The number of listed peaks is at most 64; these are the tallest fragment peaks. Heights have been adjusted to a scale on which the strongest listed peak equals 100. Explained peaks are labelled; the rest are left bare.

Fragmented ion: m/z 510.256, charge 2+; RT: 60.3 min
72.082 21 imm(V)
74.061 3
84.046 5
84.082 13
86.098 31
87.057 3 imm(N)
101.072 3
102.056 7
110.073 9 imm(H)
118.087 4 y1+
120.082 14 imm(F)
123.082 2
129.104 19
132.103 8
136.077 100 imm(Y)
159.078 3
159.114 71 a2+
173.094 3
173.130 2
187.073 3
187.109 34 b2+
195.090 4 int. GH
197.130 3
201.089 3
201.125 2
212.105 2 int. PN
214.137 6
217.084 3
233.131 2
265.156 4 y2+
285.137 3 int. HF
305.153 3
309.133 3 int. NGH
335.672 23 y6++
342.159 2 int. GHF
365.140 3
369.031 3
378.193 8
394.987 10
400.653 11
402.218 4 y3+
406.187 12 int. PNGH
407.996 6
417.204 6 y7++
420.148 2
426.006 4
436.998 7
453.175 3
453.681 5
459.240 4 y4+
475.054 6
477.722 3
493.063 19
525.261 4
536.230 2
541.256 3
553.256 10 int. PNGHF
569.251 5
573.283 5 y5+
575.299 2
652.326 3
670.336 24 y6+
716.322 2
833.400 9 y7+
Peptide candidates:
1) SVYPNGHFV (very strong, 99%)
Molecular formula: C48H66N12O13
Cleavages seen: 7 of 8
Observed mass: 1018.497 Da
Order taken from the database: S1-V2

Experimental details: The sample analysed here came from Homo sapiens. Proteolytic digestion was not part of the sample preparation. Fragmentation: HCD; instrument: Q Exactive HF.